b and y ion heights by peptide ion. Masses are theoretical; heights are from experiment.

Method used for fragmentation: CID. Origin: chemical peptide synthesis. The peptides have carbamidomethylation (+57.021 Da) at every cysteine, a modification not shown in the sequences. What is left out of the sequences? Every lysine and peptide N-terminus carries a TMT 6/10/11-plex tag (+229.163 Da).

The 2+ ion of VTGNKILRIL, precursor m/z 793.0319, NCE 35
(329.24 16)(b1) (401.29 6)(y3)
(430.29 7)(b2) (479.81 5)(b5^2)
(487.31 3)(b3) (492.86 2)(y6^2)
(514.37 9)(y4) (536.35 12)(b6^2)
(549.88 2)(y7^2) (578.39 6)(y8^2)
(592.89 19)(b7^2) (601.35 7)(b4)
(627.46 8)(y5) (628.92 12)(y9^2)
(670.94 100)(b8^2) (727.48 46)(b9^2)
(958.61 8)(b5) (984.71 6)(y6)
(1071.69 8)(b6) (1098.76 4)(y7)
(1155.78 15)(y8) (1184.78 10)(b7)
(1256.83 50)(y9)

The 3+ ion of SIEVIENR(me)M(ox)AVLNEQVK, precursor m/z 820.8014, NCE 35
(317.20 7)(b1) (376.28 30)(y1)
(430.29 8)(b2) (475.34 15)(y2)
(480.29 2)(y6^2) (529.82 3)(y7^2)
(559.33 27)(b3) (565.34 4)(y8^2)
(592.85 10)(b8^2) (603.40 21)(y3)
(638.86 4)(y9^2) (658.40 22)(b4)
(666.36 5)(b9^2) (701.88 9)(b10^2)
(723.92 6)(y10^2) (732.45 20)(y4)
(751.42 18)(b11^2) (771.48 40)(b5)
(780.94 100)(y11^2) (807.96 14)(b12^2)
(845.46 6)(y12^2) (846.49 19)(y5)
(864.98 18)(b13^2) (900.52 69)(b6)
(902.00 28)(y13^2) (929.50 17)(b14^2)
(951.54 26)(y14^2) (959.57 26)(y6)
(993.53 23)(b15^2) (1014.57 10)(b7)
(1016.06 13)(y15^2) (1043.06 28)(b16^2)
(1058.64 10)(y7) (1072.60 15)(y16^2)
(1129.68 11)(y8) (1184.68 2)(b8)
(1276.71 3)(y9) (1331.72 1)(b9)
(1614.91 1)(b12)

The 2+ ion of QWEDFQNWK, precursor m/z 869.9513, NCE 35
(358.23 23)(b1) (376.28 18)(y1)
(544.31 12)(b2) (562.36 19)(y2)
(673.35 24)(b3) (676.40 21)(y3)
(691.34 4)(y8^2) (788.38 100)(b4)
(804.46 13)(y4) (935.45 10)(b5)
(951.52 85)(y5) (1063.50 17)(b6)
(1066.55 27)(y6) (1177.55 20)(b7)
(1195.59 17)(y7) (1363.63 12)(b8)
(1381.67 31)(y8)

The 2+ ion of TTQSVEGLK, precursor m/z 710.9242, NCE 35
(331.22 33)(b1) (376.28 100)(y1)
(387.75 5)(y5^2) (432.27 15)(b2)
(489.36 8)(y2) (545.82 8)(y8^2)
(546.38 82)(y3) (560.32 31)(b3)
(647.36 33)(b4) (675.42 49)(y4)
(746.42 28)(b5) (774.49 23)(y5)
(861.52 38)(y6) (875.47 56)(b6)
(932.49 15)(b7) (989.58 10)(y7)
(1045.57 41)(b8) (1090.63 26)(y8)

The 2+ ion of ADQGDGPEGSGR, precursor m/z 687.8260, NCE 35
(301.21 4)(b1) (319.17 1)(y3)
(376.19 11)(y4) (416.23 29)(b2)
(505.24 2)(y5) (544.29 3)(b3)
(601.31 3)(b4) (602.29 1)(y6)
(659.31 100)(y7) (716.34 96)(b5)
(773.36 4)(b6) (774.34 1)(y8)
(831.36 3)(y9) (959.42 17)(y10)
(999.46 13)(b8) (1056.48 3)(b9)
(1074.44 4)(y11) (1143.51 2)(b10)
(1200.53 3)(b11)

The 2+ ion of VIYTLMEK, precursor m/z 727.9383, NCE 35
(329.24 85)(b1) (375.23 2)(y4^2)
(376.28 52)(y1) (442.32 68)(b2)
(505.32 39)(y2) (605.39 51)(b3)
(636.36 69)(y3) (706.43 58)(b4)
(749.44 43)(y4) (819.52 39)(b5)
(850.49 61)(y5) (950.56 25)(b6)
(1013.55 100)(y6) (1079.60 36)(b7)
(1126.64 99)(y7)

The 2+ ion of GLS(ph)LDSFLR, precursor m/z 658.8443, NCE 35
(287.19 2)(b1) (288.20 4)(y2)
(400.28 5)(b2) (435.27 7)(y3)
(459.21 7)(y7^2) (515.75 5)(y8^2)
(522.30 100)(y4) (567.27 6)(b3)
(637.33 27)(y5) (750.41 27)(y6)
(795.39 37)(b5) (882.42 2)(b6)
(917.41 4)(y7) (1029.49 2)(b7)
(1142.57 5)(b8)

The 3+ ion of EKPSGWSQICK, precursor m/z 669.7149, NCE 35
(268.66 2)(y2^2) (359.21 29)(b1)
(376.28 24)(y1) (407.27 2)(b3^2)
(450.78 10)(b4^2) (479.29 21)(b5^2)
(536.31 100)(y2) (572.33 45)(b6^2)
(597.81 2)(y8^2) (615.85 51)(b7^2)
(646.34 8)(y9^2) (649.39 54)(y3)
(679.88 95)(b8^2) (716.47 14)(b2)
(736.42 61)(b9^2) (777.45 20)(y4)
(816.43 18)(b10^2) (824.97 29)(y10^2)
(864.48 36)(y5) (900.56 2)(b4)
(957.58 5)(b5) (1050.56 6)(y6)
(1107.58 5)(y7) (1143.66 8)(b6)
(1194.61 2)(y8) (1230.69 6)(b7)
(1291.67 15)(y9) (1358.75 4)(b8)
(1471.83 4)(b9)

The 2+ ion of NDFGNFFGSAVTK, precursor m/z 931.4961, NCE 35
(344.21 14)(b1) (376.28 33)(y1)
(459.24 100)(b2) (477.32 59)(y2)
(576.39 27)(y3) (606.31 26)(b3)
(647.43 26)(y4) (663.33 16)(b4)
(734.46 23)(y5) (759.89 5)(y12^2)
(777.37 68)(b5) (791.48 83)(y6)
(924.44 4)(b6) (938.55 34)(y7)
(1071.51 51)(b7) (1085.62 40)(y8)
(1128.53 21)(b8) (1199.66 16)(y9)
(1215.56 24)(b9) (1256.68 48)(y10)
(1286.60 33)(b10) (1385.67 54)(b11)
(1403.75 98)(y11) (1486.72 19)(b12)
(1518.78 18)(y12)